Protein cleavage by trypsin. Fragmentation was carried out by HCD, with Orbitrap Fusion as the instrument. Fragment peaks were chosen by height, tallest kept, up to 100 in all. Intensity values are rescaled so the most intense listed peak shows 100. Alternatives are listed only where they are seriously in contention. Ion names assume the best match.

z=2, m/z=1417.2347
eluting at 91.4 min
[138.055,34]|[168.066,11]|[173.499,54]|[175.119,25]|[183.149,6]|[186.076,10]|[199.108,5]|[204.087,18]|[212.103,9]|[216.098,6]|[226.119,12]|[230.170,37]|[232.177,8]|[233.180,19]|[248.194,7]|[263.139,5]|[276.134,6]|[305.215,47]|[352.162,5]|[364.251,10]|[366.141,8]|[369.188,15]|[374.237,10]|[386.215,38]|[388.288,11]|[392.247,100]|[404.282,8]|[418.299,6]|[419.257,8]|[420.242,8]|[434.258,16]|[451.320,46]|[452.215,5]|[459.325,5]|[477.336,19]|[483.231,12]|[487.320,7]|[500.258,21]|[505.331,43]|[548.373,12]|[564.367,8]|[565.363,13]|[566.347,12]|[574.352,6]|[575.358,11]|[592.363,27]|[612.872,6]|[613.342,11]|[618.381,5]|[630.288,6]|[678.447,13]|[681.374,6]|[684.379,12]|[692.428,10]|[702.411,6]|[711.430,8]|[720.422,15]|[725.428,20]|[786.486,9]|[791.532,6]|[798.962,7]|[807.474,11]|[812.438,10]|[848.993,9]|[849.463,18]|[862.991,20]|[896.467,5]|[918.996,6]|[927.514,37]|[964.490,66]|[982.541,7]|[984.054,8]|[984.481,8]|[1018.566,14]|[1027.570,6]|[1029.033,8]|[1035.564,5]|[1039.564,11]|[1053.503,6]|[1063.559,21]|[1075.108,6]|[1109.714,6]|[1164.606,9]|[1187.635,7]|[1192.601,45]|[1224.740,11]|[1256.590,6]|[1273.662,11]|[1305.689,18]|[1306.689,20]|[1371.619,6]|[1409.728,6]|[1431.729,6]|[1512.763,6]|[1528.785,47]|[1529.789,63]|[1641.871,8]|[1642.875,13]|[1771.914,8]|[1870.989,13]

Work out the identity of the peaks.
| m/z | ion |
|---|---|
| 175.119 | y1 +R |
| 386.215 | y3 +PN |
| 500.258 | y4 +N |
| 613.342 | y5 +L |
| 684.379 | y6 +A |
| 812.438 | y7 +Q |
| 982.541 | y9 +GL |
| 1039.564 | y10 +G |
| 1273.662 | y12 +SF |
| 1431.729 | y14 +SA |
| 1528.785 | y15 +P |
| 1641.871 | y16 +L |
| 392.247 | b1 +[TMTpro]-S |
| 505.331 | b2 +I |
| 592.363 | b3 +S |
| 720.422 | b4 +Q |
| 849.463 | b5 +E |
| 964.490 | b6 +D |
| 1063.559 | b7 +V |
| 1192.601 | b8 +E |
| 1305.689 | b9 +L |
| 369.188 | y3-NH3 |
| 483.231 | y4-NH3 |
| 487.320 | b2-H2O |
| 574.352 | b3-H2O |
| 702.411 | b4-H2O |
| 364.251 | a1 |
| 477.336 | a2 |
| 564.367 | a3 |
| 692.428 | a4 |
| 1035.564 | a7 |
| 1164.606 | a8 |
| 212.103 | int. NP |
| 216.098 | int. SQ |
| 305.215 | intact tag |
| 1306.689 | b9 13C |
| 1529.789 | y15 13C |
| 1642.875 | y16 13C |

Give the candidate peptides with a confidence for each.
[TMTpro]-SISQEDVELPSASFGGLQALNPNR (very strong, 99%)

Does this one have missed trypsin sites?
None were missed.

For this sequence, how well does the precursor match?
m/z (calc) = 1417.2362; error = -1.1 ppm.

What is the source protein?
Family with sequence similarity 163, member B (Fam163b, D3Z988), residues 126 to 149.

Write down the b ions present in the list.
b1, b2, b3, b4, b5, b6, b7, b8 and b9.